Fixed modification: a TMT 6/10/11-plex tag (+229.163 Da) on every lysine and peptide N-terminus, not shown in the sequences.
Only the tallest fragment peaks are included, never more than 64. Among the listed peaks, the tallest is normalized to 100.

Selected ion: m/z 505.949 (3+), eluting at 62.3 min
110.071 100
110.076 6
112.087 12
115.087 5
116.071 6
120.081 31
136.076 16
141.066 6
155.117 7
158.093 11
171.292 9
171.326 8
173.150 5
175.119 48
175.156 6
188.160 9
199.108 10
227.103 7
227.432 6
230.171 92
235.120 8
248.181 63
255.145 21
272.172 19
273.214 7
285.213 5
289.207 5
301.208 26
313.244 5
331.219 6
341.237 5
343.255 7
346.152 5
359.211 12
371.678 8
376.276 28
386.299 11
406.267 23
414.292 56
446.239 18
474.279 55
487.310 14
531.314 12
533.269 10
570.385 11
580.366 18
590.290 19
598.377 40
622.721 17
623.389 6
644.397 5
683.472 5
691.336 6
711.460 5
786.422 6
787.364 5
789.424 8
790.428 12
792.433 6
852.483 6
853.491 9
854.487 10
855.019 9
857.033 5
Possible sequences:
1. ALPSLNTGSSSPR [99%]
Molecular formula: C61[13C]4H111N18[15N]O22
Calculated mass: 1514.8256 Da
Intensity explained: 42%
Cleavages seen: 10 of 12
Protein: TRAF-type zinc finger domain-containing protein 1 (TRAFD1, O14545)
Position in protein: 317-329
Residues whose order the peaks leave open: P3-S4
Identified fragments:
y1 175.119
y2 272.172
y4 446.239
y5 533.269
y6 590.290
y7 691.336
b1 301.208
b2 414.292
b4 598.377
b5 711.460
y1-NH3 158.093
y2-NH3 255.145
y8-H2O 787.364
b4-H2O 580.366
a1 273.214
a2 386.299
a4 570.385
R-NH3 immonium 112.087
tag ion 230.171

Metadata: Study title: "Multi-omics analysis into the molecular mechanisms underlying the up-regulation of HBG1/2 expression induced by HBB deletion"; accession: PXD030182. Source species: Homo sapiens. Conditions of this sample: strain: HUDEP2; material: cells; mixed conditions: wild type and HBB knockout. Peptides were produced with trypsin as the protease. The spectra come from LTQ Orbitrap, and fragmentation was by HCD.